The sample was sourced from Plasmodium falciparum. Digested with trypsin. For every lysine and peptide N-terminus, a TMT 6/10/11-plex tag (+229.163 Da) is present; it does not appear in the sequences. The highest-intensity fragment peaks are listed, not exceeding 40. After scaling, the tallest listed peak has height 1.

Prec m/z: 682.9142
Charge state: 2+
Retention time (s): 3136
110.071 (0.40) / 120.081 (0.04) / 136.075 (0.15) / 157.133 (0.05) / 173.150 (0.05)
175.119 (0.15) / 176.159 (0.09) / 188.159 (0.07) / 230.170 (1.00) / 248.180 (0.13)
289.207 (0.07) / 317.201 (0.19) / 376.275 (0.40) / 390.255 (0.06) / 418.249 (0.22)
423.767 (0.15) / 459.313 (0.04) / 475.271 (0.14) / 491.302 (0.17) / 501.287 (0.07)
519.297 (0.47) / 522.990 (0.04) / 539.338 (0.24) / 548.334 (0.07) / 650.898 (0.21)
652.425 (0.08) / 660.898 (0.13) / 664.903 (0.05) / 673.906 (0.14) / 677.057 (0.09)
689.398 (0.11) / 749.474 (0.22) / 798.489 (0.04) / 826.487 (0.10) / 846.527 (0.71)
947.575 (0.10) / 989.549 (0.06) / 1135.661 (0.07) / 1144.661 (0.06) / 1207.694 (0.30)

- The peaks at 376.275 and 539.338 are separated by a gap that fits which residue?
  The gap amounts to 163.063; the matching residue is tyrosine (Y) at residue mass 163.063.

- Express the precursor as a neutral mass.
  1363.814 Da; that is (m/z − 1.00728) times 2.

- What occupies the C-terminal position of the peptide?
  Lysine, written K.

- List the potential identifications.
  STTPPLYK
P(correct): 0.99

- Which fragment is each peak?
  230.170,intact tag
846.527,y5+
519.297,b3+
376.275,y1+
539.338,y2+
749.474,y4+
418.249,b2+
317.201,b1+
491.302,a3+
136.075,immonium Y
423.767,y5++
673.906,p-H2O++
947.575,y6+
826.487,b6+
652.425,y3+
289.207,a1+
501.287,b3-H2O+
989.549,b7+
390.255,a2+
798.489,a6+

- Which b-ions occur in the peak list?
  b1, b2, b3, b6 and b7.

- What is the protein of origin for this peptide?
  Rhoptry neck protein 3 (PF3D7_1252100, Q8I4R5), residues 1589 to 1596.